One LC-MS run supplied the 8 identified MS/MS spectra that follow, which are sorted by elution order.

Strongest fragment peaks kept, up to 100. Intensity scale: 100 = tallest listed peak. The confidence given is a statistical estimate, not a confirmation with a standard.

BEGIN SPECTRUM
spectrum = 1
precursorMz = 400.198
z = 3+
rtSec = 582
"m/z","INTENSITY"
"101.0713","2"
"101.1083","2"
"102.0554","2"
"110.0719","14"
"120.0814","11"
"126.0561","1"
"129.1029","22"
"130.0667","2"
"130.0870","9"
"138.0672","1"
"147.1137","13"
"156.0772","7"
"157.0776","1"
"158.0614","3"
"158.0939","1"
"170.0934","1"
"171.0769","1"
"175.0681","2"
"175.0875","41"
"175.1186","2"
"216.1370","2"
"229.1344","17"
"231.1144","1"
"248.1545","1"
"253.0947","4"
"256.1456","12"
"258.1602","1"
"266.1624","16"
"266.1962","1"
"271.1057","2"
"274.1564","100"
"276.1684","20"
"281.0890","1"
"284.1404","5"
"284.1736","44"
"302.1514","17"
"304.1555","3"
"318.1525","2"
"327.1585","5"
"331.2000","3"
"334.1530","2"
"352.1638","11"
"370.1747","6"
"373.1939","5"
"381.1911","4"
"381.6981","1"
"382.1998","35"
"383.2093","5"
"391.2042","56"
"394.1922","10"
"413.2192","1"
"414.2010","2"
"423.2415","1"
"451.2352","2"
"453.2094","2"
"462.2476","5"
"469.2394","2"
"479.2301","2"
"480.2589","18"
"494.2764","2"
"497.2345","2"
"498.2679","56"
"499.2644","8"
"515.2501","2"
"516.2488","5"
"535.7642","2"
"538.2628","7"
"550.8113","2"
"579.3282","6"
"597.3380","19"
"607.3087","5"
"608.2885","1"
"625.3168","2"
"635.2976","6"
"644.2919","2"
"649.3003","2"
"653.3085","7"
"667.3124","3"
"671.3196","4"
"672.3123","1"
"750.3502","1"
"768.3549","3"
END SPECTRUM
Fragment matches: 276.1684 is y(2), 120.0814 is F immonium, 394.1922 is precursor-H2O^3, 538.2628 is y(4), 667.3124 is y(5), 768.3549 is y(6), 515.2501 is b(5)-NH3, 334.1530 is y(5)^2, 101.0713 is a(1), 102.0554 is E immonium, 649.3003 is y(5)-H2O, 644.2919 is b(6)-NH3, 101.1083 is K immonium, 535.7642 is y(9)^2, 414.2010 is b(4)-NH3, 453.2094 is b(8)-H2O^2, 175.1186 is y(1), 258.1602 is y(2)-H2O, 750.3502 is y(6)-H2O, 158.0939 is y(1)-NH3, 413.2192 is b(4)-H2O
ID: QSSKTEFDTR
Chance of being right: 0.90
Modified residues: none
Theoretical neutral mass: 1197.5626 Da
Share of listed intensity explained: 11%
Residues whose order the peaks leave open: S2-K4, F7-D8

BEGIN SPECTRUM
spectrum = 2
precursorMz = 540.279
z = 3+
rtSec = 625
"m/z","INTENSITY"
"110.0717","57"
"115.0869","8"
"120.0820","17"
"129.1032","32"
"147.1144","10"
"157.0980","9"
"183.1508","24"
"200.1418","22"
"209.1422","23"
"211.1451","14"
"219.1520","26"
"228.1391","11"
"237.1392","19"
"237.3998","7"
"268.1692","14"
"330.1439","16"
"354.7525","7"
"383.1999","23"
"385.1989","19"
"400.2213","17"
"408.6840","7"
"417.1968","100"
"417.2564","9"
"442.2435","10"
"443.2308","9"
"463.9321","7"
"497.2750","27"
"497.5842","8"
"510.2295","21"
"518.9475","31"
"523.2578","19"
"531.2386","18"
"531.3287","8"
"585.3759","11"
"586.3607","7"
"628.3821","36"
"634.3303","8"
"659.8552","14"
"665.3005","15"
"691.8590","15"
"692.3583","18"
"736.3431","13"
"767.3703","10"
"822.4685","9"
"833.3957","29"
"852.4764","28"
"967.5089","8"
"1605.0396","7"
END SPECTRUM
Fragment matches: 110.0717 is H immonium, 628.3821 is y(5), 129.1032 is y(1)-H2O, 518.9475 is precursor-CH4SO^3, 209.1422 is a(2), 200.1418 is y(3)-NH3^2, 237.1392 is b(2), 692.3583 is y(12)^2 M+1, 691.8590 is y(12)^2, 659.8552 is y(12)-CH4SO^2, 147.1144 is y(1), 822.4685 is y(7), 531.3287 is y(4), 634.3303 is y(11)^2
ID: HVDGM[Oxidation]LQGHPDRLK
Chance of being right: 0.90
Modified residues: oxidation on M5
Theoretical neutral mass: 1617.8046 Da
Share of listed intensity explained: 34%
Residues whose order the peaks leave open: H1-V2, G4-Q7, G8-H9, D11-L13

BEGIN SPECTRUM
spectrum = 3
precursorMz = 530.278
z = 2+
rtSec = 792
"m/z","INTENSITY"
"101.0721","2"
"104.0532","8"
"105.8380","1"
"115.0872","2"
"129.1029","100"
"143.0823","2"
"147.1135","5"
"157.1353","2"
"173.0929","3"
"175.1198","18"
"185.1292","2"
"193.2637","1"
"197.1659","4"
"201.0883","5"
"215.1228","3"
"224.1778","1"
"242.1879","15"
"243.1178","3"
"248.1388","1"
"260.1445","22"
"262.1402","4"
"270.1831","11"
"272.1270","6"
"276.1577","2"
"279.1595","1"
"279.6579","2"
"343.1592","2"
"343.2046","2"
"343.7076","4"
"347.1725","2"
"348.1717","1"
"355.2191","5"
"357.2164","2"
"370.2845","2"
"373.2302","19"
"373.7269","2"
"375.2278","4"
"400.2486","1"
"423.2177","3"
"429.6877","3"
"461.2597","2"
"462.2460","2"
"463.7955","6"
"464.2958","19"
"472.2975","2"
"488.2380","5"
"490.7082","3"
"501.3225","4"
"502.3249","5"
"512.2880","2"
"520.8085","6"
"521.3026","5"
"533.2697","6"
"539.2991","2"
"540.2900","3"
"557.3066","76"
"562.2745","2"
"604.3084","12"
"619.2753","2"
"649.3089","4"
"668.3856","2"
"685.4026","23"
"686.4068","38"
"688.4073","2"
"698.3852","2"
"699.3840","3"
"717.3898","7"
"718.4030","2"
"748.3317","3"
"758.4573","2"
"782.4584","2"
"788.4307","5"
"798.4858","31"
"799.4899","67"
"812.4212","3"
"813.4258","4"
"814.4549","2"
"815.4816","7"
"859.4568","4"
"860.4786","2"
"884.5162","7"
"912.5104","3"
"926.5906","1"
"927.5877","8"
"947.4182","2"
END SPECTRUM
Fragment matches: 175.1198 is y(1), 604.3084 is y(6), 717.3898 is y(7), 533.2697 is y(5), 272.1270 is b(3), 201.0883 is b(2), 788.4307 is y(8), 859.4568 is y(9), 699.3840 is y(7)-H2O, 173.0929 is a(2), 343.1592 is b(4)
ID: AEAALAASEAR
Chance of being right: 0.90
Modified residues: none
Theoretical neutral mass: 1058.5356 Da
Share of listed intensity explained: 10%
Residues whose order the peaks leave open: A1-E2, A7-A10
Probable second peptide in the scan: MKLKPLGDR/2 at m/z 529.31, with 260.1445 is b(2), 373.2302 is b(3), 501.3225 is b(4), 557.3066 is y(5), 685.4026 is y(6), 798.4858 is y(7)

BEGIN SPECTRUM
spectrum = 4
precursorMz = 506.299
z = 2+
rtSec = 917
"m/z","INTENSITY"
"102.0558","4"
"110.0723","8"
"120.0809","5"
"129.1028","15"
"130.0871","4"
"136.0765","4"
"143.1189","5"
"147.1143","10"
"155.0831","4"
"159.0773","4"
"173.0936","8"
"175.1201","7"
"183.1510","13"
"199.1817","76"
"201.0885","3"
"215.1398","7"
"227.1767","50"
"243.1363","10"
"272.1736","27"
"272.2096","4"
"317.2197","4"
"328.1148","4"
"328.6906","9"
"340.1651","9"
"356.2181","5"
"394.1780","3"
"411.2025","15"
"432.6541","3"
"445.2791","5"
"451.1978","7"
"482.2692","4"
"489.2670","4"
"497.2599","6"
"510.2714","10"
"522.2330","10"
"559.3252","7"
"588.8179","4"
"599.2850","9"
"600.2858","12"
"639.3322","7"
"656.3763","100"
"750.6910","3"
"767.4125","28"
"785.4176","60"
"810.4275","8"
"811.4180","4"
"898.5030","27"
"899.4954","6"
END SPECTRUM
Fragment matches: 656.3763 is y(6), 199.1817 is a(2), 785.4176 is y(7), 227.1767 is b(2), 767.4125 is y(7)-H2O, 898.5030 is y(8), 129.1028 is y(1)-H2O, 411.2025 is int. PNQA, 243.1363 is int. LE, 147.1143 is y(1), 510.2714 is int. PNQAV, 328.6906 is y(6)^2, 340.1651 is int. PNQ, 559.3252 is y(5), 215.1398 is int. LE-CO, 445.2791 is y(4), 356.2181 is b(3), 317.2197 is y(3), 102.0558 is E immonium, 130.0871 is y(1)-NH3
ID: ILEPNQAVK
Chance of being right: 0.99
Modified residues: none
Theoretical neutral mass: 1010.5760 Da
Share of listed intensity explained: 71%
Residues whose order the peaks leave open: A7-V8

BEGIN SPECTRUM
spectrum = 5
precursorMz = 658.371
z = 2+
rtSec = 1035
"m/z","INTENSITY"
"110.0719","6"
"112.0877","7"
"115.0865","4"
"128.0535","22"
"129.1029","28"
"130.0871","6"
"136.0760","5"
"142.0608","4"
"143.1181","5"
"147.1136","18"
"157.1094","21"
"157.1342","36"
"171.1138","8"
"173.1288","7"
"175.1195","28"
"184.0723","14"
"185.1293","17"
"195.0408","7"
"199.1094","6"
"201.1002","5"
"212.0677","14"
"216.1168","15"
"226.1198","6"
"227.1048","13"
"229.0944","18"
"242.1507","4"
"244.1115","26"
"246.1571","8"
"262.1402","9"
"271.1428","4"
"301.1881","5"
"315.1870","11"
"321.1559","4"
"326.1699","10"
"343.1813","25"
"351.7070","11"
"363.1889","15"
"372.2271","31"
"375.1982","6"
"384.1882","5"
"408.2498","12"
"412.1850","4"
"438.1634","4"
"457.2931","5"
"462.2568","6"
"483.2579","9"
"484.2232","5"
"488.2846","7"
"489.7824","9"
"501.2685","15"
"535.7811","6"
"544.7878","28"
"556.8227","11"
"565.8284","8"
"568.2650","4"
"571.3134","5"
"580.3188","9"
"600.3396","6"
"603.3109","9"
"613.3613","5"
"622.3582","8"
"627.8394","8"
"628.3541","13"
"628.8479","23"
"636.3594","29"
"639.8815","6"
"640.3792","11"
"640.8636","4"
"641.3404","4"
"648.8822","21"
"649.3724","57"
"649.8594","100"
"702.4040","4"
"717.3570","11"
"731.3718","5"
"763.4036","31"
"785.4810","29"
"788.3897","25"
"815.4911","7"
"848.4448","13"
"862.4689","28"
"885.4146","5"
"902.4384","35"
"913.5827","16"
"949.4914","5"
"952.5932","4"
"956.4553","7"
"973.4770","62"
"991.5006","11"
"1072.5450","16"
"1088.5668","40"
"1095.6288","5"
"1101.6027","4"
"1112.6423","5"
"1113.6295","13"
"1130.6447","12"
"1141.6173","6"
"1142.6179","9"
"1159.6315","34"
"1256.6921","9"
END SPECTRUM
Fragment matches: 649.8594 is precursor-NH3^2, 1159.6315 is y(9), 175.1195 is y(1), 157.1094 is y(1)-H2O, 848.4448 is y(6), 1113.6295 is a(9), 408.2498 is b(7)^2, 351.7070 is b(6)^2, 580.3188 is y(9)^2, 489.7824 is b(8)^2, 112.0877 is R-NH3 immonium, 815.4911 is b(7), 110.0719 is H immonium, 1141.6173 is b(9), 484.2232 is y(3)-NH3, 571.3134 is b(9)^2, 136.0760 is Y immonium, 949.4914 is y(7), 702.4040 is b(6), 321.1559 is y(2)-NH3
ID: RPLTPHLYYR
Chance of being right: 0.99
Modified residues: none
Theoretical neutral mass: 1314.7197 Da
Share of listed intensity explained: 22%
Residues whose order the peaks leave open: P2-L3, P5-H6
Probable second peptide in the scan: NNPEVYVEPQK/2 at m/z 658.83, with 147.1136 is y(1), 229.0944 is b(2), 372.2271 is y(3), 501.2685 is y(4), 600.3396 is y(5), 763.4036 is y(6), 862.4689 is y(7), 1088.5668 is y(9)

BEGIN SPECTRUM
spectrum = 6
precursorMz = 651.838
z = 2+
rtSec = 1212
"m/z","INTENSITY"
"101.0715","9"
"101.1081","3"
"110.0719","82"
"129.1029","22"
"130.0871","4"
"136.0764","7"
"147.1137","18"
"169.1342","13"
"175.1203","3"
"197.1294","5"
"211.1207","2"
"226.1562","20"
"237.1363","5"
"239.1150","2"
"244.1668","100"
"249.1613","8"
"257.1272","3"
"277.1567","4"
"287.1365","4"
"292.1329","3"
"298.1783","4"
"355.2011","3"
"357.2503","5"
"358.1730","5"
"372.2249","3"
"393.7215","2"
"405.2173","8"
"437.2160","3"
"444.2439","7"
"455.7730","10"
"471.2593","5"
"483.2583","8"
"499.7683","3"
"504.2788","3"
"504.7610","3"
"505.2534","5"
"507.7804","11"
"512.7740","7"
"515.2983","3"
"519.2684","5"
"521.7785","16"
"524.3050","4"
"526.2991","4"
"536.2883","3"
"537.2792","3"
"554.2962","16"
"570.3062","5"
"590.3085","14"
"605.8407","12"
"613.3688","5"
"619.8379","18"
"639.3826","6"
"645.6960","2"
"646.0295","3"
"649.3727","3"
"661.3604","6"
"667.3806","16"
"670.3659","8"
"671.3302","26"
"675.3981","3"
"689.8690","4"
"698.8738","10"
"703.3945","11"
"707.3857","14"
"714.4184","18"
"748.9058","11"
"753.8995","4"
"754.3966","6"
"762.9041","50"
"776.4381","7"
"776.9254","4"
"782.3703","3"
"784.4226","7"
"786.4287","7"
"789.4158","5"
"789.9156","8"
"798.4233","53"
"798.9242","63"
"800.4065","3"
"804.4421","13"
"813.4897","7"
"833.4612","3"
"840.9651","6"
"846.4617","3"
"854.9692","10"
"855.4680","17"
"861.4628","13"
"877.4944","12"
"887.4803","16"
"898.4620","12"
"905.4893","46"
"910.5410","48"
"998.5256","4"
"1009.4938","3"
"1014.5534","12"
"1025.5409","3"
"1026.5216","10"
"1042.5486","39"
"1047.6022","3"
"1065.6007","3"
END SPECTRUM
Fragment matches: 110.0719 is H immonium, 671.3302 is y(5), 898.4620 is y(7), 1026.5216 is y(8), 101.0715 is Q immonium, 405.2173 is b(3), 249.1613 is a(2), 136.0764 is Y immonium, 505.2534 is y(8)-NH3^2, 277.1567 is b(2), 782.3703 is y(6)-NH3, 504.7610 is y(8)-H2O^2, 175.1203 is y(1), 1009.4938 is y(8)-NH3, 437.2160 is y(3), 504.2788 is b(4)
ID: LYQVQPHFDR
Chance of being right: 0.95
Modified residues: none
Theoretical neutral mass: 1301.6517 Da
Share of listed intensity explained: 16%
Residues whose order the peaks leave open: L1-Y2, P6-H7, F8-D9
Probable second peptide in the scan: RFTNALTTHPVTGQALPK/3 at m/z 651.37, with 147.1137 is y(1), 244.1668 is y(2), 357.2503 is y(3), 519.2684 is b(4), 590.3085 is b(5), 613.3688 is y(6), 703.3945 is b(6), 714.4184 is y(7), 804.4421 is b(7), 813.4897 is y(8), 905.4893 is b(8), 910.5410 is y(9), 1042.5486 is b(9), 1047.6022 is y(10)

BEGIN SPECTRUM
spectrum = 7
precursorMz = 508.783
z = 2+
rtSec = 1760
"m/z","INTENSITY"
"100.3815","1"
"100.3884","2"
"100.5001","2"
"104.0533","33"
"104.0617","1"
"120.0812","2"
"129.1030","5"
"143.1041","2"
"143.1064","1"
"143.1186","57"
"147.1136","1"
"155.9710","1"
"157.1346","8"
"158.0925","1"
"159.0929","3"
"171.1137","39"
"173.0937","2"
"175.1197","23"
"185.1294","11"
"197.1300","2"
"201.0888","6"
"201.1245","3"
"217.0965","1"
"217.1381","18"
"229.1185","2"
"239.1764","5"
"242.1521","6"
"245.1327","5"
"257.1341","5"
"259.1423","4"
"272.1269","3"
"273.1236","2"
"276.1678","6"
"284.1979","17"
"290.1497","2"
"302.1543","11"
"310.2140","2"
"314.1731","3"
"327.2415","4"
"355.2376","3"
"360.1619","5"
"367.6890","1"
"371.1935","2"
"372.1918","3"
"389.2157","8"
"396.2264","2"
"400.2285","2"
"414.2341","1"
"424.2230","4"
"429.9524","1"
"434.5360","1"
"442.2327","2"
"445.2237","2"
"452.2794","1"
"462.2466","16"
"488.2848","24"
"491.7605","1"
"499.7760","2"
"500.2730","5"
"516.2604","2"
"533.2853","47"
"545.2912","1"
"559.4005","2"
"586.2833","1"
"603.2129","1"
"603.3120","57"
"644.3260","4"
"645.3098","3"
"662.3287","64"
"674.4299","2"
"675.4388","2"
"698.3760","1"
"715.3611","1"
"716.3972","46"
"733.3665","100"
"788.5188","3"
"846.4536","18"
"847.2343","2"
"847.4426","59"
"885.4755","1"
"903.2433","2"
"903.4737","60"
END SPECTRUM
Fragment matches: 733.3665 is y(6), 662.3287 is y(5), 903.4737 is y(8), 143.1186 is a(2), 533.2853 is y(4), 171.1137 is b(2), 175.1197 is y(1), 846.4536 is y(7), 284.1979 is b(3), 462.2466 is y(3), 185.1294 is int. LA, 157.1346 is int. LA-CO, 242.1521 is int. GLA, 276.1678 is y(2), 201.0888 is int. AE, 500.2730 is precursor-NH3^2, 327.2415 is a(4), 259.1423 is y(2)-NH3, 355.2376 is b(4), 159.0929 is W immonium, 314.1731 is int. LAE, 272.1269 is int. AEA, 445.2237 is y(3)-NH3, 371.1935 is int. GLAE, 499.7760 is precursor-H2O^2, 173.0937 is int. AE-CO, 516.2604 is y(4)-NH3, 158.0925 is y(1)-NH3, 715.3611 is y(6)-H2O
ID: LGLAEAWTR
Chance of being right: 0.99
Modified residues: none
Theoretical neutral mass: 1015.5451 Da
Share of listed intensity explained: 59%
Residues whose order the peaks leave open: none

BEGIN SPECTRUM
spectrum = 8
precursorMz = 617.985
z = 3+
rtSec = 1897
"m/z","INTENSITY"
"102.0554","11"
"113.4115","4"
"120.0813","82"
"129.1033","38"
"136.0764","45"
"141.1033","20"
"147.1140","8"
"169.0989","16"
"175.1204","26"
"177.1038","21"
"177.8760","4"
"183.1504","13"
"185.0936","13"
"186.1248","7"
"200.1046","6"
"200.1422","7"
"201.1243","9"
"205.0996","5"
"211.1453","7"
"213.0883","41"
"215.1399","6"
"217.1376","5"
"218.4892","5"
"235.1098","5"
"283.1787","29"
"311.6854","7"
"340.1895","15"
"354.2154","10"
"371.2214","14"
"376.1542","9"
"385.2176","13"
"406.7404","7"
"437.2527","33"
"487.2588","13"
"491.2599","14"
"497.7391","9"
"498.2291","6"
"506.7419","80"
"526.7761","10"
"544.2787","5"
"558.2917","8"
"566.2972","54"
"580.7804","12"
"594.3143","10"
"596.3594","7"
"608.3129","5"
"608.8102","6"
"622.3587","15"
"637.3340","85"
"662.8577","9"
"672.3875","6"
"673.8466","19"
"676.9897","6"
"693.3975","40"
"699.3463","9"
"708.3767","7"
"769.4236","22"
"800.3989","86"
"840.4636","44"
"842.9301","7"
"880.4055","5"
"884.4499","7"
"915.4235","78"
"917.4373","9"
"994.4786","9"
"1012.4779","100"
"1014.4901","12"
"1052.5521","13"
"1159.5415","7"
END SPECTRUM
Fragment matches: 1012.4779 is y(8), 800.3989 is y(6), 637.3340 is y(5), 120.0813 is F immonium, 506.7419 is y(8)^2, 915.4235 is y(7), 566.2972 is y(4), 136.0764 is Y immonium, 840.4636 is b(8), 213.0883 is int. PD, 693.3975 is b(7), 437.2527 is y(3), 283.1787 is int. PGK, 175.1204 is y(1), 141.1033 is a(2), 169.0989 is b(2), 340.1895 is int. PLE, 622.3587 is int. PGKPLE, 487.2588 is int. PLEF, 183.1504 is int. PL-CO, 1052.5521 is b(10), 185.0936 is int. PD-CO, 102.0554 is E immonium, 354.2154 is b(4), 526.7761 is b(10)^2, 699.3463 is b(13)-H2O^2, 376.1542 is int. PDY, 497.7391 is y(8)-H2O^2, 994.4786 is y(8)-H2O, 1159.5415 is y(9), 211.1453 is int. PL, 186.1248 is int. GK, 608.8102 is b(11)^2 M+1, 498.2291 is y(8)-NH3^2, 608.3129 is b(11)^2, 235.1098 is int. YA
ID: APGKPLEFPDYAEYVR
Chance of being right: 0.99
Modified residues: none
Theoretical neutral mass: 1850.9203 Da
Share of listed intensity explained: 76%
Residues whose order the peaks leave open: A1-P2, G3-K4, P5-E7, Y14-V15

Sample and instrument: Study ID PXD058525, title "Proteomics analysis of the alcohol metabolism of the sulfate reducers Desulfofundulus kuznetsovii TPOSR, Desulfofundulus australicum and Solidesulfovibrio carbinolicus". Sample details: material: cells; genotype: wild type; treatment: electron donor: methanol; dose: 20 mM; medium: sulfate basal medium with cobalt and vitamin B12; time: mid-exponential phase. The peptides result from digestion with trypsin. Instrument and fragmentation method: Orbitrap Exploris 480, HCD.